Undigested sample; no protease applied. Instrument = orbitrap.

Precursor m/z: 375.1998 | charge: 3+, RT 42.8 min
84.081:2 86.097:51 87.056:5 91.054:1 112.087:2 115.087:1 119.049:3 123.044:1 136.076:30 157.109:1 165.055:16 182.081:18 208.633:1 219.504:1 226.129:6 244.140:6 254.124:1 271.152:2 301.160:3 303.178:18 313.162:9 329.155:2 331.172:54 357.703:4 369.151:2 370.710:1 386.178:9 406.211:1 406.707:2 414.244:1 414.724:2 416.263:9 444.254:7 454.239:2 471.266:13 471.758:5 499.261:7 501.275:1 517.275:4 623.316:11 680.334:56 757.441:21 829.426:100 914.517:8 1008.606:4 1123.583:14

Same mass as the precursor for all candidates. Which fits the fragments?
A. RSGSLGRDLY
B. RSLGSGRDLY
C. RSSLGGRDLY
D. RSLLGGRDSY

Option: C; peptide: RSSLGGRDLY.

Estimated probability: 99%
Assigned peaks: [(86.097, "imm L/I"), (112.087, "imm R-NH3"), (136.076, "imm Y"), (182.081, "y1"), (226.129, "b2-H2O"), (244.140, "b2"), (271.152, "int(GGR)"), (303.178, "a3"), (313.162, "b3-H2O"), (329.155, "int(GRD)"), (331.172, "b3"), (357.703, "b7++"), (386.178, "int(GGRD)"), (406.211, "b8-H2O++"), (406.707, "b8-NH3++"), (416.263, "a4"), (444.254, "b4"), (471.758, "b9++"), (501.275, "b5"), (623.316, "y5"), (680.334, "y6"), (829.426, "b8"), (1123.583, "precursor")]